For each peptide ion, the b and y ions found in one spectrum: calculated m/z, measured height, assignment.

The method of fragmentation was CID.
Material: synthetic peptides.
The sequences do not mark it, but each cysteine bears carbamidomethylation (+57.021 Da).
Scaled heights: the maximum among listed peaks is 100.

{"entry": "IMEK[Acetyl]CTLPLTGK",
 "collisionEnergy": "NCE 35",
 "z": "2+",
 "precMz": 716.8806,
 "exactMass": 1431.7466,
 "data": {"204.13": [1, "y2"], "245.13": [3, "b2"], "305.18": [9, "y3"], "374.17": [3, "b3"], "418.27": [2, "y4"], "515.32": [100, "y5"], "530.30": [5, "y9^2+"], "544.28": [11, "b4"], "594.82": [18, "y10^2+"], "628.40": [13, "y6"], "660.34": [12, "y11^2+"], "704.31": [5, "b5"], "729.45": [15, "y7"], "805.36": [8, "b6"], "889.48": [36, "y8"], "918.44": [36, "b7"], "1015.50": [1, "b8"], "1059.59": [15, "y9"], "1128.58": [7, "b9"], "1188.63": [18, "y10"], "1229.63": [9, "b10"], "1286.65": [1, "b11"]}}

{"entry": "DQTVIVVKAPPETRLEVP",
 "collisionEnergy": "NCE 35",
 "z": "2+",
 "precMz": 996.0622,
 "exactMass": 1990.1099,
 "data": {"345.14": [1, "b3"], "444.21": [4, "b4"], "557.29": [6, "b5"], "639.36": [4, "b12^2+"], "656.36": [11, "b6"], "714.41": [10, "y6"], "717.92": [1, "y13^2+"], "755.43": [10, "b7"], "767.93": [2, "b14^2+"], "774.46": [2, "y14^2+"], "824.00": [6, "y15^2+"], "824.48": [3, "b15^2+"], "843.46": [1, "y7"], "874.52": [3, "y16^2+"], "883.52": [3, "b8"], "889.00": [16, "b16^2+"], "938.53": [74, "b17^2+"], "940.51": [6, "y8"], "954.56": [50, "b9"], "1037.56": [100, "y9"], "1108.60": [46, "y10"], "1236.69": [23, "y11"], "1277.71": [4, "b12"], "1335.76": [14, "y12"], "1434.83": [9, "y13"], "1547.92": [4, "y14"]}}

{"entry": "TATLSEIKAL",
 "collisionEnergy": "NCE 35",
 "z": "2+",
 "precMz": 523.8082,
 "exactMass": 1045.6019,
 "data": {"173.09": [12, "b2"], "203.14": [32, "y2"], "274.14": [14, "b3"], "331.23": [36, "y3"], "387.22": [16, "b4"], "422.74": [14, "b8^2+"], "437.77": [20, "y8^2+"], "444.32": [36, "y4"], "458.26": [44, "b9^2+"], "473.28": [2, "y9^2+"], "474.26": [16, "b5"], "573.36": [30, "y5"], "603.30": [14, "b6"], "660.39": [100, "y6"], "716.38": [40, "b7"], "773.48": [32, "y7"], "844.48": [62, "b8"], "874.52": [70, "y8"], "915.51": [74, "b9"]}}

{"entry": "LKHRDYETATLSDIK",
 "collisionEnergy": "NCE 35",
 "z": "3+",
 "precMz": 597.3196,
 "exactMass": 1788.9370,
 "data": {"242.19": [9, "b2"], "260.20": [24, "y2"], "325.69": [12, "b5^2+"], "407.22": [2, "b6^2+"], "462.26": [4, "y4"], "471.74": [15, "b7^2+"], "522.27": [9, "b8^2+"], "535.35": [2, "b4"], "557.79": [13, "b9^2+"], "570.79": [3, "y10^2+"], "575.34": [9, "y5"], "608.31": [8, "b10^2+"], "650.37": [9, "b5"], "664.85": [5, "b11^2+"], "676.39": [15, "y6"], "706.36": [5, "y12^2+"], "708.37": [3, "b12^2+"], "747.42": [11, "y7"], "765.88": [73, "b13^2+"], "774.89": [100, "y13^2+"], "813.44": [4, "b6"], "822.42": [13, "b14^2+"], "838.93": [3, "y14^2+"], "848.47": [10, "y8"], "942.48": [3, "b7"], "977.51": [1, "y9"], "1114.56": [1, "b9"], "1140.58": [4, "y10"]}}

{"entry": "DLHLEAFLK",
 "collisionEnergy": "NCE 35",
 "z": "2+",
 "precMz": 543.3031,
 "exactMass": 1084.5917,
 "data": {"260.20": [2, "y2"], "366.18": [18, "b3"], "407.27": [2, "y3"], "429.25": [100, "y7^2+"], "478.30": [7, "y4"], "479.26": [7, "b4"], "485.79": [33, "y8^2+"], "607.34": [17, "y5"], "608.30": [9, "b5"], "679.34": [4, "b6"], "720.43": [36, "y6"], "826.41": [8, "b7"], "857.49": [9, "y7"], "939.49": [8, "b8"]}}

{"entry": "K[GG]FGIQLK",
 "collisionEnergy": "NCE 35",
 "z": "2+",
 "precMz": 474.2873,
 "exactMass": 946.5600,
 "data": {"147.11": [4, "y1"], "260.20": [10, "y2"], "344.69": [4, "b5^2+"], "388.26": [12, "y3"], "390.21": [31, "b2"], "447.24": [5, "b3"], "501.34": [6, "y4"], "558.36": [100, "y5"], "560.32": [12, "b4"], "688.38": [13, "b5"], "705.43": [17, "y6"], "801.46": [18, "b6"]}}

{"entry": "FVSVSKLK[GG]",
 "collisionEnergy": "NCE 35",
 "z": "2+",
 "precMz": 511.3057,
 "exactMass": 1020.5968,
 "data": {"247.14": [29, "b2"], "261.16": [7, "y1"], "334.18": [7, "b3"], "374.24": [4, "y2"], "388.24": [7, "y6^2+"], "433.24": [3, "b4"], "437.77": [2, "y7^2+"], "502.33": [51, "y3"], "520.28": [1, "b5"], "589.37": [32, "y4"], "648.37": [3, "b6"], "688.44": [10, "y5"], "761.46": [9, "b7"], "775.47": [100, "y6"], "874.54": [1, "y7"]}}

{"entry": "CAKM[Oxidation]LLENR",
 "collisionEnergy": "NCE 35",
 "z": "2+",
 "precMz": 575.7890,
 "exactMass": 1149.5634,
 "data": {"175.12": [22, "y1"], "232.08": [22, "b2"], "289.16": [78, "y2"], "322.69": [11, "y5^2+"], "360.17": [22, "b3"], "418.20": [44, "y3"], "460.26": [100, "y7^2+"], "495.77": [33, "y8^2+"], "531.29": [100, "y4"], "644.37": [56, "y5"], "733.37": [33, "b6"], "791.41": [89, "y6"], "862.42": [56, "b7"], "919.50": [22, "y7"], "976.46": [22, "b8"]}}

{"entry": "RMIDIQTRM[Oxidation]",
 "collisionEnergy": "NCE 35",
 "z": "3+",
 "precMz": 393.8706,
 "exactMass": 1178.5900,
 "data": {"166.05": [22, "y1"], "258.63": [11, "b4^2+"], "276.13": [22, "y4^2+"], "288.15": [4, "b2"], "315.18": [30, "b5^2+"], "322.15": [7, "y2"], "332.68": [11, "y5^2+"], "379.20": [74, "b6^2+"], "401.23": [4, "b3"], "423.20": [63, "y3"], "429.73": [7, "b7^2+"], "507.78": [22, "b8^2+"], "516.26": [100, "b4"], "551.26": [33, "y4"], "629.34": [37, "b5"]}}

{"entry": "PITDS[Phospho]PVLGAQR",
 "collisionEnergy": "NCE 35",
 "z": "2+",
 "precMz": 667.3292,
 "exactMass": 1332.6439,
 "data": {"211.14": [11, "b2"], "303.18": [7, "y2"], "312.19": [13, "b3"], "322.20": [3, "y6^2+"], "370.72": [3, "y7^2+"], "374.21": [8, "y3"], "427.22": [45, "b4"], "431.24": [64, "y4"], "454.22": [2, "y8^2+"], "511.74": [4, "y9^2+"], "544.32": [42, "y5"], "562.26": [11, "y10^2+"], "594.22": [6, "b5"], "618.80": [91, "y11^2+"], "643.39": [11, "y6"], "740.44": [100, "y7"], "790.34": [9, "b7"], "903.42": [7, "b8"], "907.44": [26, "y8"], "960.44": [1, "b9"], "1022.47": [16, "y9"], "1031.48": [3, "b10"], "1123.51": [39, "y10"], "1159.54": [6, "b11"]}}

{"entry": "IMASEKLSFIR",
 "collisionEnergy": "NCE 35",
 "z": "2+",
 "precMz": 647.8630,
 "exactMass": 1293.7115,
 "data": {"245.13": [15, "b2"], "288.20": [5, "y2"], "316.17": [5, "b3"], "330.67": [2, "b6^2+"], "382.24": [3, "y6^2+"], "403.20": [2, "b4"], "435.27": [11, "y3"], "446.77": [1, "y7^2+"], "490.28": [19, "y8^2+"], "504.27": [6, "b9^2+"], "522.30": [43, "y4"], "525.80": [100, "y9^2+"], "532.24": [5, "b5"], "560.81": [1, "b10^2+"], "591.32": [65, "y10^2+"], "635.39": [51, "y5"], "660.34": [9, "b6"], "763.48": [41, "y6"], "773.42": [15, "b7"], "860.45": [5, "b8"], "892.53": [20, "y7"], "979.56": [32, "y8"], "1007.52": [5, "b9"], "1050.59": [72, "y9"], "1120.61": [9, "b10"], "1181.63": [3, "y10"]}}

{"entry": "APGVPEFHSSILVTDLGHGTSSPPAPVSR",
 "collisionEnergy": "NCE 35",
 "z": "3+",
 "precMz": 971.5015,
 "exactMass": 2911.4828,
 "data": {"325.19": [3, "b4"], "458.27": [2, "y4"], "596.81": [4, "y12^2+"], "625.32": [1, "y13^2+"], "626.36": [1, "y6"], "681.86": [4, "y14^2+"], "718.38": [1, "b14^2+"], "723.41": [12, "y7"], "739.37": [2, "y15^2+"], "789.90": [2, "y16^2+"], "810.45": [4, "y8"], "832.44": [2, "b16^2+"], "835.41": [2, "b8"], "839.43": [3, "y17^2+"], "895.97": [2, "y18^2+"], "897.48": [7, "y9"], "922.44": [2, "b9"], "929.48": [6, "b18^2+"], "957.99": [2, "b19^2+"], "996.03": [3, "y20^2+"], "998.53": [4, "y10"], "1009.47": [2, "b10"], "1039.55": [6, "y21^2+"], "1052.03": [3, "b21^2+"], "1055.55": [10, "y11"], "1095.54": [5, "b22^2+"], "1108.08": [9, "y22^2+"], "1122.56": [2, "b11"], "1144.07": [2, "b23^2+"], "1181.61": [6, "y23^2+"], "1192.61": [3, "y12"], "1228.12": [3, "b25^2+"], "1235.64": [3, "b12"], "1246.13": [9, "y24^2+"], "1249.63": [3, "y13"], "1276.64": [2, "b26^2+"], "1294.66": [100, "y25^2+"], "1334.71": [2, "b13"], "1344.19": [2, "y26^2+"], "1362.71": [3, "y14"], "1372.70": [4, "y27^2+"], "1550.78": [1, "b15"], "1578.79": [2, "y16"]}}